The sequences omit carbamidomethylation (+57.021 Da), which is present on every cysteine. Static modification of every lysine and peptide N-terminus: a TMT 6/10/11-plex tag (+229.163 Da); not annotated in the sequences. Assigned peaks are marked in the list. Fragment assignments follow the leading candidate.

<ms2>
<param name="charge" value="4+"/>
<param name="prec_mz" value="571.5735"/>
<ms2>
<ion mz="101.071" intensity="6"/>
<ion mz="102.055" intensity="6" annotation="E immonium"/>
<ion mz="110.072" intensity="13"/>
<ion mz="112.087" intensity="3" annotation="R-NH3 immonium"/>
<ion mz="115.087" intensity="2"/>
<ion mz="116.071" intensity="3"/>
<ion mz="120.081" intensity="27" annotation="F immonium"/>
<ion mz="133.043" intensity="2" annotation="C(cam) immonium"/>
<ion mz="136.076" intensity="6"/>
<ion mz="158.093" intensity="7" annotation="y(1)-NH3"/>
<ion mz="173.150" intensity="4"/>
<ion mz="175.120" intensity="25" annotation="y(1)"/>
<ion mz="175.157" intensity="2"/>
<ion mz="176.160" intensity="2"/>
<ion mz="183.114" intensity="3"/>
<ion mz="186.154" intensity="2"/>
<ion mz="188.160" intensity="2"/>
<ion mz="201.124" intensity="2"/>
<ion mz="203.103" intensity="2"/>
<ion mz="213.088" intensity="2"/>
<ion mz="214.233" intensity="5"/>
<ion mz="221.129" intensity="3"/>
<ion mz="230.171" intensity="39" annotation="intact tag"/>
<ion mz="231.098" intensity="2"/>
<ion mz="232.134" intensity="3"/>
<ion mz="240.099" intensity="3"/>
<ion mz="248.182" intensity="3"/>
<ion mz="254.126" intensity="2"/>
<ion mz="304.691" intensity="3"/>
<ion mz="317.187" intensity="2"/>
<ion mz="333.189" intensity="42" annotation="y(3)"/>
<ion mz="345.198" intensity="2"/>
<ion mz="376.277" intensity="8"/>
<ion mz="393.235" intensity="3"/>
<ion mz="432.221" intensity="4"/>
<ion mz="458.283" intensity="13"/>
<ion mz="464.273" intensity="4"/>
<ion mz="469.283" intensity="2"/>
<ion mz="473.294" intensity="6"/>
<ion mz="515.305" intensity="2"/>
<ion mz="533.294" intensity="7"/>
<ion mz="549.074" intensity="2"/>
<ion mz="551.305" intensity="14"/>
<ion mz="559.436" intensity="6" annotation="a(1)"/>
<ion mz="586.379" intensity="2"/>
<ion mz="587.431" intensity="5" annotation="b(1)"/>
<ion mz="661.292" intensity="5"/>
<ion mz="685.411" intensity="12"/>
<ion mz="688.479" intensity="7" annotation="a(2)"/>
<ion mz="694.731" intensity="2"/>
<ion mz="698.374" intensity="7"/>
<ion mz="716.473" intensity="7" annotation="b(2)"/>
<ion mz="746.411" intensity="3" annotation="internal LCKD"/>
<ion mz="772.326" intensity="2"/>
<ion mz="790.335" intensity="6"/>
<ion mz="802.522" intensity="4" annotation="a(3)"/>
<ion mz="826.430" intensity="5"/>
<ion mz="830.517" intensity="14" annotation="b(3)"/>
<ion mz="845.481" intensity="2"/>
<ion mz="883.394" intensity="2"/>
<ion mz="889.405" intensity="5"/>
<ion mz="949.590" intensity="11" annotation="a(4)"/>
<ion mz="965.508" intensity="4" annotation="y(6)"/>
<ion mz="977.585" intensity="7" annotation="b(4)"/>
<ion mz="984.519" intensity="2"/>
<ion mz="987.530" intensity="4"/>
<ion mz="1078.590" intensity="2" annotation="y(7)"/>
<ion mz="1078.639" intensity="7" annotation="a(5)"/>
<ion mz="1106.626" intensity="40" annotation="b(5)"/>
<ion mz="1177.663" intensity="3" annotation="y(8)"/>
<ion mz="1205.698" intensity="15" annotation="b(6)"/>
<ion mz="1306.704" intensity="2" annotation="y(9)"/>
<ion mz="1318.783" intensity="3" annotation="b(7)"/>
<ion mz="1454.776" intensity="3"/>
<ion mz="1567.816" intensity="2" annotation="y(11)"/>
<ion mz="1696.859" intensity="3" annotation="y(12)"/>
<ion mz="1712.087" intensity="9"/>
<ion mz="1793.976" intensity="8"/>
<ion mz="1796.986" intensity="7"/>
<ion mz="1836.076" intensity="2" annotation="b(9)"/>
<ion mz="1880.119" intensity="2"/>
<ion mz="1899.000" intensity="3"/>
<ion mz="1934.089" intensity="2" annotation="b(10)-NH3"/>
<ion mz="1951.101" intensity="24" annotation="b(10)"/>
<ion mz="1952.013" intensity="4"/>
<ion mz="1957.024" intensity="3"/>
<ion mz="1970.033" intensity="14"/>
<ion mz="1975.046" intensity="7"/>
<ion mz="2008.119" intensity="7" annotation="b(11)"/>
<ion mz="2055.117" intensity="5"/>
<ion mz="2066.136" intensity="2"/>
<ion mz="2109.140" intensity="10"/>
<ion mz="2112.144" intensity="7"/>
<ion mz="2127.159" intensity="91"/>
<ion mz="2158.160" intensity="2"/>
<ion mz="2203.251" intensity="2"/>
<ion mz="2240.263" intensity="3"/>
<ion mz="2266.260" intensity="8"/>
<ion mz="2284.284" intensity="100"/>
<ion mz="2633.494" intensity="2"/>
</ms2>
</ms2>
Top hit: KENFEVLCKDGTR (prob. 0.99)
PTMs: only the fixed ones
Elemental formula: C91[13C]12H170N23[15N]3O29S
Calculated mass: 2282.2661 Da
Mass error: -0.5 ppm
Bonds covered: 11 of 12
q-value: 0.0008
From protein: Serotransferrin (TF, Q29443)
Residues: 582-594
Measured neutral mass: 2282.265 Da
Order taken from the database: C8-K9

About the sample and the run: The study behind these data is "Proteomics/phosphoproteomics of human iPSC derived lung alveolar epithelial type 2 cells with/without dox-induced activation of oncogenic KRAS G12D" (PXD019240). The origin of the sample is Homo sapiens. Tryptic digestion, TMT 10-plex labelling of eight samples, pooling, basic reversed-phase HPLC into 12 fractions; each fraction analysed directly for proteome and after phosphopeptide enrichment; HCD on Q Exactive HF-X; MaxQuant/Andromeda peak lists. The peptides come from proteins digested with trypsin. The instrument used was Q Exactive HF-X. Multiply charged fragments may be listed at their singly charged m/z, since the data were charge-deconvoluted.